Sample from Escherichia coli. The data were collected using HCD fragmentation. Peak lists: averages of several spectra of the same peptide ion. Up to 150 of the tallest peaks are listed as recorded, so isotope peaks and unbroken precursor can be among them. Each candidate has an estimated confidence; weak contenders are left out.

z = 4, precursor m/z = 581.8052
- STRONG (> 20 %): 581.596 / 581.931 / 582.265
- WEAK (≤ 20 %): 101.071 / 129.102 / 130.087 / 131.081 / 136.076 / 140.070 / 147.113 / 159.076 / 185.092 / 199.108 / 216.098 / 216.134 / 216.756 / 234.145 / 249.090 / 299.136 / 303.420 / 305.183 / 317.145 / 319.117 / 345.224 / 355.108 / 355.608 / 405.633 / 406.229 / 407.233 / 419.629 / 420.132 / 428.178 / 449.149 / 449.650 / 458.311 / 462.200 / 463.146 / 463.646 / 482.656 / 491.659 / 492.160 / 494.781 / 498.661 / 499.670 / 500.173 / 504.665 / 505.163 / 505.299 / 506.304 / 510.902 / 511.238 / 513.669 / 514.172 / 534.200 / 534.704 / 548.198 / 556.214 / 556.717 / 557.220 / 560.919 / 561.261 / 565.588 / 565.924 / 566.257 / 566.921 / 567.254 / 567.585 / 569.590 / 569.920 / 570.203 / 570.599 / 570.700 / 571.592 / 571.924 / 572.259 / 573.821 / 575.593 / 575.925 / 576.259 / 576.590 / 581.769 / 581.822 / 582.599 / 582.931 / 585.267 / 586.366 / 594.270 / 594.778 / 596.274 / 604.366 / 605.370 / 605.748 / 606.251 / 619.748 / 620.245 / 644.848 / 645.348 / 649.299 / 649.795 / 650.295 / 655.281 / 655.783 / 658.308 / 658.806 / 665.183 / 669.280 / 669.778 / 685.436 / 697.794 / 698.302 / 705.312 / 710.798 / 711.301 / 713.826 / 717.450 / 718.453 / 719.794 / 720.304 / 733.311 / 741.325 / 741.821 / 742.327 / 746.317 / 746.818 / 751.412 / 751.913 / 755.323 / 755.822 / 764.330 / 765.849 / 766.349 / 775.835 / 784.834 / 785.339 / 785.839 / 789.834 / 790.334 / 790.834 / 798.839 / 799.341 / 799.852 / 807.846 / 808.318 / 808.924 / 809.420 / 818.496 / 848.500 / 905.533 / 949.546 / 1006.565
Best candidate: TM(ox)LYAINGGVDEKLKM(ox)QVGPK
Reliability: highly likely
Mods: oxidation on M2 and oxidation on M16 | Theoretical neutral mass: 2323.1916 Da | Matched intensity: 6% | Cleavages seen: 5 of 20 | Protein match: Formate acetyltransferase 1 (pflB, P09373) | Location: 442-462 | Taxon: Escherichia coli
Labelled peaks: 147.113 is y1, 129.102 is y1-H2O, 130.087 is y1-NH3, 596.274 is b5, 751.412 is y14^2+, 751.913 is y14^2+ isotope, 249.090 is b2, 645.348 is y11^2+ isotope, 136.076 is immonium Y, 185.092 is b2-CH4SO, 644.848 is y11^2+, 101.071 is immonium Q